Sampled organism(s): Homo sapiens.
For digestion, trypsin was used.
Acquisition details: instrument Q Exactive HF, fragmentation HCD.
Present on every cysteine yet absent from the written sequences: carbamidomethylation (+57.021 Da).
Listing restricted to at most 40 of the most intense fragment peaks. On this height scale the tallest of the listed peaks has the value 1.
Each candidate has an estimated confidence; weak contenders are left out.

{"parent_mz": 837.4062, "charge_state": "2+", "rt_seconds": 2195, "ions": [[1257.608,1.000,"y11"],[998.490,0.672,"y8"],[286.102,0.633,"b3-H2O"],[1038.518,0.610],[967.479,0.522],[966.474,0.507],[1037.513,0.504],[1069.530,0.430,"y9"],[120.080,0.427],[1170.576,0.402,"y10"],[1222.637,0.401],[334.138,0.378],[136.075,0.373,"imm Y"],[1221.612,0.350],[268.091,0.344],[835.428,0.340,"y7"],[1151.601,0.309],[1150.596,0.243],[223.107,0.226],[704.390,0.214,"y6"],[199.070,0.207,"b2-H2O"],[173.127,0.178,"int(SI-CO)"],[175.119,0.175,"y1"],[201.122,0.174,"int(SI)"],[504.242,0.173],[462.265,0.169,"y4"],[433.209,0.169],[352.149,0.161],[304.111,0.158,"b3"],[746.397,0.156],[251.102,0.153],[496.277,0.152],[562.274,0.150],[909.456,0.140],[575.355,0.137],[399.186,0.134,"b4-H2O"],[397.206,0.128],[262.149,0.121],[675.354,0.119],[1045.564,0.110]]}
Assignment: N[Deamidated]TSISTAYMELSSLR
Match confidence: 0.98
Other candidates: none found
PTMs: deamidation on N1 | Formula: C70H116N18O27S | Theoretical neutral mass: 1672.7978 Da | Error: +0.0 ppm | Share of listed intensity explained: 44% | Bonds covered: 9 of 14 | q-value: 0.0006 | Protein: Immunoglobulin heavy variable 1-8 (IGHV1-8, P0DP01) | Position in protein: 92-106 | Taxon: Homo sapiens